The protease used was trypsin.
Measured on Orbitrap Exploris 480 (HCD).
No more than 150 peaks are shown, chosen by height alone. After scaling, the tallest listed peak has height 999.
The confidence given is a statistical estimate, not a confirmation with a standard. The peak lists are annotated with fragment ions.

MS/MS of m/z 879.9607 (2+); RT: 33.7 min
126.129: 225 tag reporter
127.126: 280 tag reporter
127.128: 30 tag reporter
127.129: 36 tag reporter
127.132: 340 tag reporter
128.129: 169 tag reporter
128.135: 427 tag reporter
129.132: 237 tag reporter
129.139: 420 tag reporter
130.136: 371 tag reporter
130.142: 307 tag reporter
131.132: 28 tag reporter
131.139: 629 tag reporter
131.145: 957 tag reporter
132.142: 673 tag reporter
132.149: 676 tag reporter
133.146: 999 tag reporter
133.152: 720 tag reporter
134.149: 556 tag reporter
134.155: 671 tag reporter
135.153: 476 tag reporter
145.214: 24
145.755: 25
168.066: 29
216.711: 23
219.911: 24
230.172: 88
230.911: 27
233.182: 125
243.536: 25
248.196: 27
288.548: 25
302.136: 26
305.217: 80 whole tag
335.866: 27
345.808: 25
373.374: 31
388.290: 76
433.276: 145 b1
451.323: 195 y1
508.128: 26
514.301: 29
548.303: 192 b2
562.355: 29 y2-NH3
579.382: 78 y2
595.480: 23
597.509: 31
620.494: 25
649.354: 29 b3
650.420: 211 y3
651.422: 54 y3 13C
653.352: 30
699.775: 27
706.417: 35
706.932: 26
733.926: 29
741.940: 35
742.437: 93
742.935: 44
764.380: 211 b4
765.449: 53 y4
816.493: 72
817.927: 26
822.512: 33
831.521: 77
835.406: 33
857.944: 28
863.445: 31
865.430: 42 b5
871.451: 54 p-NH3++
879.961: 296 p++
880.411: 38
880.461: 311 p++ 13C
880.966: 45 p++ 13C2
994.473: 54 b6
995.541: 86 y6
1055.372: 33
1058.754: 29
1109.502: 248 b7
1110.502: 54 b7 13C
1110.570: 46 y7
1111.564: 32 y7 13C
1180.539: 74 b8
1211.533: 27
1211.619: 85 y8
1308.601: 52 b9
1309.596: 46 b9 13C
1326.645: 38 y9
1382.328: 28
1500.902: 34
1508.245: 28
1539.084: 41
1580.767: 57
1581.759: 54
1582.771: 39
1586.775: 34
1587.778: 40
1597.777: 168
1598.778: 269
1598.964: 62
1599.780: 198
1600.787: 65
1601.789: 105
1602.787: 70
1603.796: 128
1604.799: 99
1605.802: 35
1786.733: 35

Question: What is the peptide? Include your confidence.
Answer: (tmtpro)-QDTDTEDAQK(tmtpro)
Confidence: secure
Alternatives: none in contention

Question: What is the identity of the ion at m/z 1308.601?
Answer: What appears at m/z 1308.601 is b9, namely the first 9 residues (QDTDTEDAQ), charge 1+.

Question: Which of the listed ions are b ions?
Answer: b1, b2, b3, b4, b5, b6, b7, b8 and b9.